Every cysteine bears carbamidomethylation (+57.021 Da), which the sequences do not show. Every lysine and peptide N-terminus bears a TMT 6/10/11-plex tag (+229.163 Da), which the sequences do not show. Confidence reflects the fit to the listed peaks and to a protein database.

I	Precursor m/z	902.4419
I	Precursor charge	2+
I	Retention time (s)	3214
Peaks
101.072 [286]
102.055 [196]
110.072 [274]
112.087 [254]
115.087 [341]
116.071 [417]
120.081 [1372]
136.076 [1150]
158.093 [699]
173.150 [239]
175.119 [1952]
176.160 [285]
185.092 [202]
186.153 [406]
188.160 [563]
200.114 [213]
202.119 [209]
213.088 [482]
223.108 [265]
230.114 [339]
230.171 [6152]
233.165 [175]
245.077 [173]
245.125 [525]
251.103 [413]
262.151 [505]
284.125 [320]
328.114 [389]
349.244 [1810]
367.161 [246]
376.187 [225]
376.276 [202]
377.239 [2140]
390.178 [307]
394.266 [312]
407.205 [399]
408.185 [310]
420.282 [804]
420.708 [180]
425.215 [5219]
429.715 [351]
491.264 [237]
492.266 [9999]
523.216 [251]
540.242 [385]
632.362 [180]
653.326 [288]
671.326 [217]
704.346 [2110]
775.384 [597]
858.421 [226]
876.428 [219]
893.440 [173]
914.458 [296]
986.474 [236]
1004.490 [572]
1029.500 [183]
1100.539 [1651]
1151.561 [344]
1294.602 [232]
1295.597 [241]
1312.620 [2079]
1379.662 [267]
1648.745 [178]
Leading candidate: FDPDATQFIDYSR
Match probability: 99%
Precursor mass error: +0.8 ppm
Matched intensity: 87%
Source protein: Sodium channel protein type 4 subunit alpha (Scn4a, Q9ER60)
Residues: 1621-1633
Organism: Mus musculus
Annotated peaks:
175.119  y1
262.151  y2
425.215  y3
540.242  y4
653.326  y5
1029.500  y8
1100.539  y9
1312.620  y11
377.239  b1
492.266  b2
704.346  b4
775.384  b5
876.428  b6
1004.490  b7
1151.561  b8
1379.662  b10
158.093  y1-17
245.125  y2-17
407.205  y3-18
408.185  y3-17
523.216  y4-17
1294.602  y11-18
1295.597  y11-17
858.421  b6-18
986.474  b7-18
349.244  a1
893.440  prec-18^2+
185.092  int. DP-28
202.119  int. TQ-28
213.088  int. DP
223.108  int. YS-28
230.114  int. TQ
251.103  int. YS
284.125  int. PDA
328.114  int. DPD
376.187  int. FID
101.072  Q immonium
112.087  R-17 immonium
120.081  F immonium
136.076  Y immonium
230.171  intact tag

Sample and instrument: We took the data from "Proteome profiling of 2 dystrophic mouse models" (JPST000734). The sample derives from Mus musculus. Conditions of this sample: strain: C57BL/6 background; material: tibialis anterior muscle; health: mixed: healthy and Duchenne muscular dystrophy models; time: 80 weeks of age; multiplexed genotypes: wild type, mdx, mdx52 (3 mice each); fraction: IEF fraction 02. Enzyme used for proteolysis: trypsin. Instrument: Q Exactive; fragmentation: HCD.